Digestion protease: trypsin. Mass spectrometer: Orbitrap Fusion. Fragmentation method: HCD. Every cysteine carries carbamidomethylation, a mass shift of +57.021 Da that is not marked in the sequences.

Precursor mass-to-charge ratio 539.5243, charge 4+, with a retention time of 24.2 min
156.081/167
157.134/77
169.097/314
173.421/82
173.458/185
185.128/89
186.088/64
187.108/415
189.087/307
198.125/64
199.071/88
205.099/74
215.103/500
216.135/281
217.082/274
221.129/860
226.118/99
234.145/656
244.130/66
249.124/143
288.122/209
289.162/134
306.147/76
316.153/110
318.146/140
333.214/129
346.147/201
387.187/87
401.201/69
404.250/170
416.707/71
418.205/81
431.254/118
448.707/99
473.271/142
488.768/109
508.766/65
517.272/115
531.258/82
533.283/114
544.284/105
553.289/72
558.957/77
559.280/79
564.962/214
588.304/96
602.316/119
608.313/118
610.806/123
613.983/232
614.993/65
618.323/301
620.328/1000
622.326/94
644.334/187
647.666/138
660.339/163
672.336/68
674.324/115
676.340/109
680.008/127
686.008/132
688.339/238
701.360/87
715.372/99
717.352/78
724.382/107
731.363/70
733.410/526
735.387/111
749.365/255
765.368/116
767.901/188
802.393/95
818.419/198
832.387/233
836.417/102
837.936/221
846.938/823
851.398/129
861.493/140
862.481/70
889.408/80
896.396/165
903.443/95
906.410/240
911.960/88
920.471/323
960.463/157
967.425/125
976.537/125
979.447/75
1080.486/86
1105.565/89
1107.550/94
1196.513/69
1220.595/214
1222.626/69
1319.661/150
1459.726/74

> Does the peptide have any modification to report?
No modifications to list.

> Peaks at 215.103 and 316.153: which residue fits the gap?
Here the gap is 101.050, a match for threonine (T) with its residue mass of 101.048.

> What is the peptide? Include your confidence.
  VDTFGTSKVDEDKISEAVSK	confident

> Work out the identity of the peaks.
a2	187.108
internal-TS	189.087
internal-DT-H2O	199.071
internal-FG	205.099
b2	215.103
y2-H2O	216.135
internal-DT	217.082
internal-TF-CO	221.129
y2	234.145
internal-DK	244.130
internal-TF	249.124
internal-TFG	306.147
b3	316.153
y3	333.214
internal-SEAV	387.187
internal-ISEA	401.201
y4	404.250
y8^2+	431.254
y9^2+	488.768
y5	533.283
y10-H2O^2+	544.284
y10^2+	553.289
y16^3+	564.962
y6-H2O	602.316
y11^2+	610.806
y17^3+	613.983
y6	620.328
y18^3+	647.666
y12^2+	660.339
y19^3+	686.008
y13-H2O^2+	715.372
y13^2+	724.382
y7	733.410
y14^2+	767.901
y15^2+	818.419
b8	836.417
y16-H2O^2+	837.936
y16^2+	846.938
y8	861.493
y17-NH3^2+	911.960
y17^2+	920.471
y9	976.537
y10	1105.565
y11	1220.595
y12	1319.661

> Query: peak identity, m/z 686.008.
mz=686.008; ion=y19^3+; description=the last 19 residues (DTFGTSKVDEDKISEAVSK), charge 3+

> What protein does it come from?
S-adenosylmethionine synthase (metK, Q8RGE5), residues 309 to 328.

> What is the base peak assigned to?
m/z 620.328: y6, the last 6 residues (SEAVSK), charge 1+.